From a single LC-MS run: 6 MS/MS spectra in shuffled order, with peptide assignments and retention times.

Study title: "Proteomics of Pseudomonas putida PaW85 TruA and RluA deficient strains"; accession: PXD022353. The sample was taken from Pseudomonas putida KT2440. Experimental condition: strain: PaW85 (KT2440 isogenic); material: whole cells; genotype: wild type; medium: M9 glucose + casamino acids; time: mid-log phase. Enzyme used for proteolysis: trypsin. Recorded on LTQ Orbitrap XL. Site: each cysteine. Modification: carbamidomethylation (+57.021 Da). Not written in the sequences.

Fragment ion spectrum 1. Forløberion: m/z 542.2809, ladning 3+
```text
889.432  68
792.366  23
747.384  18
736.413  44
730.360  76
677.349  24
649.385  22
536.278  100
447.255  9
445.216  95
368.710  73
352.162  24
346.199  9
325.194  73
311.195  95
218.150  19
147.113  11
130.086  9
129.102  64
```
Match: LIREHSPDTETQAK 99%
Interpreted peaks:
| m/z | ion |
|---|---|
| 129.102 | y1-H2O |
| 130.086 | y1-NH3 |
| 147.113 | y1 |
| 218.150 | y2 |
| 325.194 | b5++ |
| 368.710 | b6++ |
| 445.216 | y8++ |
| 447.255 | y4 |
| 536.278 | parent-H2O+++ |
| 649.385 | b5 |
| 677.349 | y6 |
| 736.413 | b6 |
| 747.384 | y13-H2O++ |
| 792.366 | y7 |
| 889.432 | y8 |
Recorded at 33.3 min

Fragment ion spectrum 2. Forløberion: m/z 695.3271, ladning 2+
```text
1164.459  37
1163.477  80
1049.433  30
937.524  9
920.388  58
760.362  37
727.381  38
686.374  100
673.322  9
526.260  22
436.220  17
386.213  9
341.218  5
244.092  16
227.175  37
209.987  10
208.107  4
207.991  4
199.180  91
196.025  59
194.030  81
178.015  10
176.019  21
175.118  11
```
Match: LLNECSFSYTR 99%
Interpreted peaks:
| m/z | ion |
|---|---|
| 175.118 | y1 |
| 199.180 | a2 |
| 227.175 | b2 |
| 244.092 | internal NE |
| 341.218 | b3 |
| 526.260 | y4 |
| 760.362 | y6 |
| 920.388 | y7 |
| 1049.433 | y8 |
| 1163.477 | y9 |
Recorded at 120.1 min

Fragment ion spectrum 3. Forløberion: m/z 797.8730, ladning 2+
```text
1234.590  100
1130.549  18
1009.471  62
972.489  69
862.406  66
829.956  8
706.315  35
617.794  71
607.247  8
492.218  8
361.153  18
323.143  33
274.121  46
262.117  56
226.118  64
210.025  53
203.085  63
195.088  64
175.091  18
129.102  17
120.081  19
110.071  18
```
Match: MAASPQFGVVDANCK 99%
Interpreted peaks:
| m/z | ion |
|---|---|
| 120.081 | imm(F) |
| 129.102 | y1-H2O |
| 175.091 | a2 |
| 203.085 | b2 |
| 226.118 | internal PQ |
| 274.121 | b3 |
| 361.153 | b4 |
| 492.218 | y4 |
| 607.247 | y5 |
| 617.794 | y11++ |
| 706.315 | y6 |
| 862.406 | y8 |
| 1009.471 | y9 |
| 1234.590 | y11 |
Recorded at 108.5 min

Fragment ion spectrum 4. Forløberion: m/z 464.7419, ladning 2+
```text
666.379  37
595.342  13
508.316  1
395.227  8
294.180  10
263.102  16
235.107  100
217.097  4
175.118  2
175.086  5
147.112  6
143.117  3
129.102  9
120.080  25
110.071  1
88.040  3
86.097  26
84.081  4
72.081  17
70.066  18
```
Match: DFASLTFK 99%
Interpreted peaks:
| m/z | ion |
|---|---|
| 84.081 | imm(K-NH3) |
| 86.097 | imm(L/I) |
| 88.040 | a1 |
| 120.080 | imm(F) |
| 129.102 | y1-H2O |
| 147.112 | y1 |
| 235.107 | a2 |
| 263.102 | b2 |
| 294.180 | y2 |
| 395.227 | y3 |
| 508.316 | y4 |
| 595.342 | y5 |
| 666.379 | y6 |
Recorded at 150.2 min

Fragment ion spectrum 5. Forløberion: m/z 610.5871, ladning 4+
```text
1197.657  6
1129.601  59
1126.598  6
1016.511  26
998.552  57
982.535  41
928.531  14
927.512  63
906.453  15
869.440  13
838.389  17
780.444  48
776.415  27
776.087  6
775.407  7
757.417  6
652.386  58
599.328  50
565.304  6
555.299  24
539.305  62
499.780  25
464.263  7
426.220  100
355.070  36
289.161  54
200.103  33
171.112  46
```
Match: LGAGGIREVEFIAQAFQLIHGGR 99%
Interpreted peaks:
| m/z | ion |
|---|---|
| 171.112 | b2 |
| 200.103 | internal AQ |
| 289.161 | y3 |
| 426.220 | y4 |
| 464.263 | y8++ |
| 499.780 | y9++ |
| 539.305 | y5 |
| 555.299 | y10-NH3++ |
| 565.304 | b11++ |
| 599.328 | y11++ |
| 652.386 | y6 |
| 776.087 | y22+++ |
| 780.444 | y7 |
| 927.512 | y8 |
| 982.535 | b10 |
| 998.552 | y9 |
| 1126.598 | y10 |
| 1129.601 | b11 |
| 1197.657 | y11 |
Recorded at 250.4 min

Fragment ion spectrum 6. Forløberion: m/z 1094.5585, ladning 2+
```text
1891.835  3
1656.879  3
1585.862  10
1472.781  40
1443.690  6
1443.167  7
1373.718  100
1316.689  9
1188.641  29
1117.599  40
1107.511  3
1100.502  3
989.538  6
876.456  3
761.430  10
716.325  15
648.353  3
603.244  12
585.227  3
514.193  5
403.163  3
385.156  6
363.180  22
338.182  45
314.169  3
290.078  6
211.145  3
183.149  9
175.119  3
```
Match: ECIEALVGQAGALDITAIGMR 99%
Interpreted peaks:
| m/z | ion |
|---|---|
| 175.119 | y1 |
| 290.078 | b2 |
| 314.169 | internal IEA |
| 363.180 | y3 |
| 385.156 | b3-H2O |
| 403.163 | b3 |
| 514.193 | b4-H2O |
| 585.227 | b5-H2O |
| 603.244 | b5 |
| 648.353 | y6 |
| 716.325 | b6 |
| 761.430 | y7 |
| 876.456 | y8 |
| 989.538 | y9 |
| 1117.599 | y11 |
| 1188.641 | y12 |
| 1316.689 | y13 |
| 1373.718 | y14 |
| 1472.781 | y15 |
| 1585.862 | y16 |
| 1656.879 | y17 |
Recorded at 229.7 min